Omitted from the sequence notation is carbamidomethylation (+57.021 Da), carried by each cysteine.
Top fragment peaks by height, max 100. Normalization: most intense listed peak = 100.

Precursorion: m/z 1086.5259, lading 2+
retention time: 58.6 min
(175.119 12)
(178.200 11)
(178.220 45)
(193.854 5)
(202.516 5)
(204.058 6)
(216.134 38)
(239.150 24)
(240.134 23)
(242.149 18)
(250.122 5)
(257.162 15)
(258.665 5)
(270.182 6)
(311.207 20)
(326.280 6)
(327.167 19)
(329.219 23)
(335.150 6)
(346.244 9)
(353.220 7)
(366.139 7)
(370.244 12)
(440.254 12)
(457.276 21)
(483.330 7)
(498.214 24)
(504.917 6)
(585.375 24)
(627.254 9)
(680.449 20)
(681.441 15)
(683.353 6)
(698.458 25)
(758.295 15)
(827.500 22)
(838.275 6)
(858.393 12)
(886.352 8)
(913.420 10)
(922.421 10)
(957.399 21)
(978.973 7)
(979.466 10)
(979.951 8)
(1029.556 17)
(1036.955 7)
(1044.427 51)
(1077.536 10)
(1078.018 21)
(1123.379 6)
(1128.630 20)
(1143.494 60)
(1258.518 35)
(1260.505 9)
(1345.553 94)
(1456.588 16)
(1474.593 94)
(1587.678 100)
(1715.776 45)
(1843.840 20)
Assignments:
  175.119 y1
  335.150 y2
  498.214 y3
  627.254 y4
  758.295 y5
  886.352 y6
  957.399 y7
  1044.427 y8
  1143.494 y9
  1258.518 y10
  1345.553 y11
  1474.593 y12
  1587.678 y13
  1715.776 y14
  858.393 y14^2
  1843.840 y15
  922.421 y15^2
  978.973 y16^2
  216.134 b2
  329.219 b3
  457.276 b4
  585.375 b5
  698.458 b6
  827.500 b7
  1029.556 b9
  1128.630 b10
  1456.588 y12-H2O
  913.420 y15-H2O^2
  311.207 b3-H2O
  440.254 b4-NH3
  680.449 b6-H2O
  1078.018 parent-NH3^2
  242.149 internal-IQ
  257.162 internal-QK
  370.244 internal-KIQ
  483.330 internal-IQKL
  979.466 y16^2 M+1
Best candidate: SKIQKLESDVSAQMEYCR
Confidence in the match: 0.99
Also possible: none
Modifications: only the fixed ones
Monoisotopic mass: 2171.0351 Da
Explained intensity: 79%
Cleavages seen: 16 of 17
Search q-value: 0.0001

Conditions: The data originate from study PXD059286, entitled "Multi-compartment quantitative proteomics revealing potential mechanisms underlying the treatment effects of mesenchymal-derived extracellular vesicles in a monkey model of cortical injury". Organism: Macaca mulatta. Conditions of this sample: material: depleted plasma; health: cortical injury of primary motor cortex; time: 14 days after injury (before second infusion). Enzyme used for proteolysis: trypsin. MS/MS on Orbitrap Fusion Lumos, fragmentation by HCD.